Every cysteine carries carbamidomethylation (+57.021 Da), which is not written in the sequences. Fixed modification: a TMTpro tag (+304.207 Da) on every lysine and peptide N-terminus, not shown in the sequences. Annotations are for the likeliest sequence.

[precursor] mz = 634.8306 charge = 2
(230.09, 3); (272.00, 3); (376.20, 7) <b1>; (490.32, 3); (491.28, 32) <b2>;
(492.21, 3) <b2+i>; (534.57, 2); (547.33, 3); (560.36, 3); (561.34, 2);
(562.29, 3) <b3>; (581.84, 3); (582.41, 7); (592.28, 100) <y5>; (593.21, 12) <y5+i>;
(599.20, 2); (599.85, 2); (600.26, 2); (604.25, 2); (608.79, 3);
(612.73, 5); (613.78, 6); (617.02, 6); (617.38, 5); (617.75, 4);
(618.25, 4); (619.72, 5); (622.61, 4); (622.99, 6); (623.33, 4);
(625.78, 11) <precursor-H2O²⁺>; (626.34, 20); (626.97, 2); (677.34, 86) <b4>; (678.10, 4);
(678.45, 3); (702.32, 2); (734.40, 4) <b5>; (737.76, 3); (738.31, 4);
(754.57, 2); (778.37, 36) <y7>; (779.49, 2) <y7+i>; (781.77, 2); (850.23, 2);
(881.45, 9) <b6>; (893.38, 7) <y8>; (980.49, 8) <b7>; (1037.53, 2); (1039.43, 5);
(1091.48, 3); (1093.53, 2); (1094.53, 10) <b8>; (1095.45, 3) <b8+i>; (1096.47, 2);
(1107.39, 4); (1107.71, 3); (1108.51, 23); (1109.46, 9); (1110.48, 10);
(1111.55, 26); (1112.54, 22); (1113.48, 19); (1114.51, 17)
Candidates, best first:
  ADADGFVNR, probability 99%
Modified residues: only the fixed ones | Calculated mass: 1267.6482 Da | Error: -1.2 ppm | Backbone bonds with an ion: 8 of 8 | Taxon: Streptomyces formicae | Precursor neutral mass: 1267.647 Da | Residues the ladder does not order: none

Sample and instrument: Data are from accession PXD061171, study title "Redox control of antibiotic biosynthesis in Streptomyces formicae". Taxonomy: Streptomyces formicae. Sample details: material: whole-cell biomass; medium: SFM agar; time: 5 days growth. Proteins were digested with trypsin. Recorded with CID fragmentation (instrument: Orbitrap Eclipse). Fragment m/z values are accurate only to about 0.5.